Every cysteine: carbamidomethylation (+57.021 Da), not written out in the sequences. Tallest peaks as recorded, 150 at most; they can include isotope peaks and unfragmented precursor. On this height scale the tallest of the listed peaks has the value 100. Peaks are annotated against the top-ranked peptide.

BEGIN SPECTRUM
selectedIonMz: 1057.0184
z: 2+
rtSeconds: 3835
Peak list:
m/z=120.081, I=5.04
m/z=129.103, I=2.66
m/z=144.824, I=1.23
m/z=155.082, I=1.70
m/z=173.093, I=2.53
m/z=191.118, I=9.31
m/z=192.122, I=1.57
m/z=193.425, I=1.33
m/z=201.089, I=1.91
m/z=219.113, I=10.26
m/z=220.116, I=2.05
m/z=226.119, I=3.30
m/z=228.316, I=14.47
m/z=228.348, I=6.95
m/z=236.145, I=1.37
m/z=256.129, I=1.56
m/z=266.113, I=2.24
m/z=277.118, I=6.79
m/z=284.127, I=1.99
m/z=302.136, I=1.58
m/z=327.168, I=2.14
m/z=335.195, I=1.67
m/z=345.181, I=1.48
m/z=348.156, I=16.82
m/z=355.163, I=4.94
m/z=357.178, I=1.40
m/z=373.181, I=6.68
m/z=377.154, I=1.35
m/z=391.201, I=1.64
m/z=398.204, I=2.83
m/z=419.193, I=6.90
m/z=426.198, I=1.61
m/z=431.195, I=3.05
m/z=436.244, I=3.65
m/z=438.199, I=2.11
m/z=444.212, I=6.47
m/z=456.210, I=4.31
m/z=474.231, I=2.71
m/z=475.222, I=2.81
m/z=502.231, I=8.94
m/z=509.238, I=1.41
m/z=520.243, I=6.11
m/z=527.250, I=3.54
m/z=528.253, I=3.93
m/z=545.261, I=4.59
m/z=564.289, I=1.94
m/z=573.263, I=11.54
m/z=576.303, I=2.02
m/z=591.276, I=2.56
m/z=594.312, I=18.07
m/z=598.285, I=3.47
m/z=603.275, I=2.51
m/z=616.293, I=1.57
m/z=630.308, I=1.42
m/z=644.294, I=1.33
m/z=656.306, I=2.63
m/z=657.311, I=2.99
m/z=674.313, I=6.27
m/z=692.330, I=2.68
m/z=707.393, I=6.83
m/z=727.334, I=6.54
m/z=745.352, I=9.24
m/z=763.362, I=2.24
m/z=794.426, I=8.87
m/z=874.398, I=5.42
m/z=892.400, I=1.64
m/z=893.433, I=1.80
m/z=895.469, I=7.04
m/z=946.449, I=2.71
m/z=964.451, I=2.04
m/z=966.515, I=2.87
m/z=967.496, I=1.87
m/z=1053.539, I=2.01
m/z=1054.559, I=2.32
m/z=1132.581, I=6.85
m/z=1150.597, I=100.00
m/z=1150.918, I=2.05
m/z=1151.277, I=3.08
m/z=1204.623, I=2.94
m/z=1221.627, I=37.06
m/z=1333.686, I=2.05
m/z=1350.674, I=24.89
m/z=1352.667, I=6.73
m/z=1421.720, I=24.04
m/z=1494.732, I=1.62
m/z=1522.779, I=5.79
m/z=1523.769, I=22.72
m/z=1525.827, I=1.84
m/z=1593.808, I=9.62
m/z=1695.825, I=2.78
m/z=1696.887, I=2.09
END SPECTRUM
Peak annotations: y(3) (335.195), y(4) (436.244), y(6) (594.312), y(7) (707.393), y(8) (794.426), y(9) (895.469), y(10) (966.515), y(11) (1053.539), y(12) (1150.597), y(13) (1221.627), y(14) (1350.674), y(15) (1421.720), y(16) (1522.779), y(17) (1593.808), b(2) (219.113), b(3) (348.156), b(4) (419.193), b(5) (520.243), b(6) (591.276), b(7) (692.330), b(8) (763.362), b(9) (892.400), y(1)-H2O (129.103), y(6)-H2O (576.303), y(12)-H2O (1132.581), y(13)-NH3 (1204.623), b(5)-H2O (502.231), b(6)-H2O (573.263), b(7)-H2O (674.313), b(8)-H2O (745.352), b(9)-H2O (874.398), a(2) (191.118), a(4) (391.201), int(AT-H2O) (155.082), int(AT) (173.093), int(EA) (201.089), int(APS) (256.129), int(FE) (277.118), int(EAT-H2O) (284.127), int(EAT) (302.136), int(APSA) (327.168), int(PSAT) (357.178), int(PSATS) (444.212), immonium F (120.081), a(2) iso1 (192.122), b(2) iso1 (220.116)
Possible sequences:
1. AFEATATAEAPSATSLGTTSTK - firm
Modified residues: none | Precursor mass error: -0.0 ppm | Intensity explained: 72% | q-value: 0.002

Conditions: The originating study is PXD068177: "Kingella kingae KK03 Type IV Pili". This sample is of Kingella kingae PYKK081 origin. The sample: strain: KK03; genotype: wild type; material: purified type IV pili; medium: chocolate agar. Digestion: trypsin. Mass spectrometer used: Orbitrap Exploris 480.